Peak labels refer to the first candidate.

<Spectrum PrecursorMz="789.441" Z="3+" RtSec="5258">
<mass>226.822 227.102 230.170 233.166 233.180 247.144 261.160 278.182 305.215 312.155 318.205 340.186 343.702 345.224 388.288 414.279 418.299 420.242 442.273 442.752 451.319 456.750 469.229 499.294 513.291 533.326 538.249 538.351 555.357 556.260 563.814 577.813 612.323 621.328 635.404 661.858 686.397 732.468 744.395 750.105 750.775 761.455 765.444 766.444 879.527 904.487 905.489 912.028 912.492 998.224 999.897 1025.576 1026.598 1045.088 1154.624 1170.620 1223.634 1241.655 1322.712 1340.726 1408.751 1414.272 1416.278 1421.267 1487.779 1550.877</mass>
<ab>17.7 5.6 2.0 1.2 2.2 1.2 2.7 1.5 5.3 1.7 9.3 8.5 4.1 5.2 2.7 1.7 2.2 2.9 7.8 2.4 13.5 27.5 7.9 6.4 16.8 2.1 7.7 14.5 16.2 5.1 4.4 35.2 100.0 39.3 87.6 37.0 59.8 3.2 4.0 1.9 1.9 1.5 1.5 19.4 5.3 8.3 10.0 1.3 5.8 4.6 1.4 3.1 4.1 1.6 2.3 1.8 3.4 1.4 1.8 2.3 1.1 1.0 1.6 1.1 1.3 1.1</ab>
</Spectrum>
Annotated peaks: {"612.323": "b8-18^2", "635.404": "y3", "686.397": "b3", "621.328": "b8^2", "661.858": "b9-18^2", "577.813": "b7^2", "456.750": "b5^2", "766.444": "y4", "513.291": "b6^2", "555.357": "b2", "538.351": "y2", "451.319": "y1", "318.205": "y3^2", "340.186": "internal-PEL", "469.229": "internal-PELE", "442.273": "b1", "912.492": "b5", "227.102": "internal-PE", "879.527": "y5", "305.215": "tag ion", "556.260": "internal-PELES", "1026.598": "y6", "343.702": "b3^2", "744.395": "b10^2", "1223.634": "b8-18", "1025.576": "b6", "261.160": "internal-FL", "1340.726": "b9", "1154.624": "b7", "1322.712": "b9-18", "414.279": "a1", "765.444": "b4-18", "278.182": "b2^2", "1241.655": "b8", "1487.779": "b10", "247.144": "internal-VF", "233.166": "internal-FL-28"}
First choice: (tmtpro)-HLMPELESVFLMPSK(tmtpro)
Match confidence: 0.99
Monoisotopic mass: 2365.3035 Da | Intensity explained: 85% | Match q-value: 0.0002 | Observed mass: 2365.301 Da

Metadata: Digested with trypsin. The experiment used Orbitrap Fusion Lumos as its mass spectrometer.